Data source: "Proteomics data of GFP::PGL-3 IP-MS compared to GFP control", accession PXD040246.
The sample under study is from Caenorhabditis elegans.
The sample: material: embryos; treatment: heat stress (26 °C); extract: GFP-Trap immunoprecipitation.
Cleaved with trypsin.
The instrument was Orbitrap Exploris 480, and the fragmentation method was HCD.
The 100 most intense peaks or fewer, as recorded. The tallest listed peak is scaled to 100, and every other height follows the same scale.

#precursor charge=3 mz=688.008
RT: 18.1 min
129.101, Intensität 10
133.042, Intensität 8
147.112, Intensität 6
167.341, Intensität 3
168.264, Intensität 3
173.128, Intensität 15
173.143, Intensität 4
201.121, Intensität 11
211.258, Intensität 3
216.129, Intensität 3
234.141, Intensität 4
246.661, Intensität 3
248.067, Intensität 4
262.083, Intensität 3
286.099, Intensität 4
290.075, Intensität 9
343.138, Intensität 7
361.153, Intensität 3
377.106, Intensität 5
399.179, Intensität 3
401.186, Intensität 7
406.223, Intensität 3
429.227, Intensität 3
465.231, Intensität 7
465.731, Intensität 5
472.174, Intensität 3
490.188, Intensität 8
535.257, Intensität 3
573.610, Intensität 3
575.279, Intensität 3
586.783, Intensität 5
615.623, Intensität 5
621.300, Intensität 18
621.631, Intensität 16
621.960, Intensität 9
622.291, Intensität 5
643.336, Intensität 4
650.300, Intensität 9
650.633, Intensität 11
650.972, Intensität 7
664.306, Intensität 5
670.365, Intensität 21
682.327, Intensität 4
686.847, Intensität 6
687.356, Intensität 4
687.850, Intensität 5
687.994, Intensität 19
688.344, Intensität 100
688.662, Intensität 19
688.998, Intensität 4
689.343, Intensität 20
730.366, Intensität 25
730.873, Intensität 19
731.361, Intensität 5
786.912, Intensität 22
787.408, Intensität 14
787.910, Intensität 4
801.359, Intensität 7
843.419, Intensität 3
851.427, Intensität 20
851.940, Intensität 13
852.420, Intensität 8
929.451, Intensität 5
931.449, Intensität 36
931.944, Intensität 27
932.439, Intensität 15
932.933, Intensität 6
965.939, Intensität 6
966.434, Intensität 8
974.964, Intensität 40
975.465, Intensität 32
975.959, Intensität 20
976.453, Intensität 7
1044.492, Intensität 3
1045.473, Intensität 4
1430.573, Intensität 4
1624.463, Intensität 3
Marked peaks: 147.112: y1 +K, 234.141: y2 +S, 406.223: y4 +AT, 535.257: y5 +E, 664.306: y6 +E, 801.359: y7 +H, 401.186: y7++, 929.451: y8 +K, 465.231: y8++, 1044.492: y9 +D, 586.783: y10++ +K, 643.336: y11++ +L, 730.366: y13++ +SS, 786.912: y14++ +L, 851.427: y15++ +E, 931.449: y16++ +C[Carbamidomethyl], 621.300: y16+++, 974.964: y17++ +S, 201.121: b2 +LS, 361.153: b3 +C[Carbamidomethyl], 490.188: b4 +E, 129.101: y1-H2O, 216.129: y2-H2O, 965.939: y17-H2O++, 343.138: b3-H2O, 472.174: b4-H2O, 173.128: a2, 682.327: precursor-NH3+++, 248.067: internal SC[Carbamidomethyl], 262.083: internal C[Carbamidomethyl]E-CO, 290.075: internal C[Carbamidomethyl]E, 377.106: internal SC[Carbamidomethyl]E, 133.042: imm. C(cam), 465.731: y8++ isotope, 621.631: y16+++ isotope, 621.960: y16+++ 2nd isotope, 622.291: y16+++ 3rd isotope, 730.873: y13++ isotope, 787.408: y14++ isotope, 787.910: y14++ 2nd isotope, 931.944: y16++ isotope, 932.439: y16++ 2nd isotope, 932.933: y16++ 3rd isotope, 966.434: y17-H2O++ isotope, 975.465: y17++ isotope, 975.959: y17++ 2nd isotope, 976.453: y17++ 3rd isotope
Leading candidate: LSC[Carbamidomethyl]ELSSLKDKHEEATSK (99%)
Modified residues: carbamidomethylation on C3
Molecular formula: C85H144N24O33S
Theoretical neutral mass: 2061.0048 Da
Cleavages seen: 15 of 17
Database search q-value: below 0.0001
Precursor neutral mass: 2061.002 Da
Residues the ladder does not order: A15-T16